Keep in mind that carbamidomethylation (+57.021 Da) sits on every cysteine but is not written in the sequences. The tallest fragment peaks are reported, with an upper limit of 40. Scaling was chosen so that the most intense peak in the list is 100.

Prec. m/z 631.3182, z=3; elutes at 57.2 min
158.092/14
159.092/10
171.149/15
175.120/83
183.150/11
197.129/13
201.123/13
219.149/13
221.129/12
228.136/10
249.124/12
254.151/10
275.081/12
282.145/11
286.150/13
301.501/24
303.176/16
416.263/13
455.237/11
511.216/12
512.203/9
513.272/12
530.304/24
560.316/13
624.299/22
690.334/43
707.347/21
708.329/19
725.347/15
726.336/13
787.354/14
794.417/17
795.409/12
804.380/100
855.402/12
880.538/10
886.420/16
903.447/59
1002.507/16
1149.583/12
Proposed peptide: EGLDNLTFVVNCNLQR (prob. 99%)
PTMs: only the fixed ones; Calculated monoisotopic mass: 1890.9258 Da; Share of listed intensity explained: 72%; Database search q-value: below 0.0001; Protein match: Pyruvate dehydrogenase E1 component (aceE, A0ABY6I4J5); Neutral mass: 1890.933 Da; Residues the ladder does not order: E1-T7
Fragment ions:
- y1-17, 158.092
- y1, 175.120
- TF-28 internal, 221.129
- NL internal, 228.136
- TF internal, 249.124
- NC internal, 275.081
- b3-18, 282.145
- y2-17, 286.150
- y2, 303.176
- y3, 416.263
- b5-18, 511.216
- b5-17, 512.203
- y4-17, 513.272
- y4, 530.304
- b6-18, 624.299
- y5, 690.334
- b7-18, 725.347
- b7-17, 726.336
- y6-17, 787.354
- y6, 804.380
- y7-17, 886.420
- y7, 903.447
- y8, 1002.507
- y9, 1149.583

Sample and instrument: The sample is from Streptomyces peucetius subsp. caesius. Protein digestion was performed with trypsin. Recorded with HCD fragmentation (instrument: Q Exactive HF).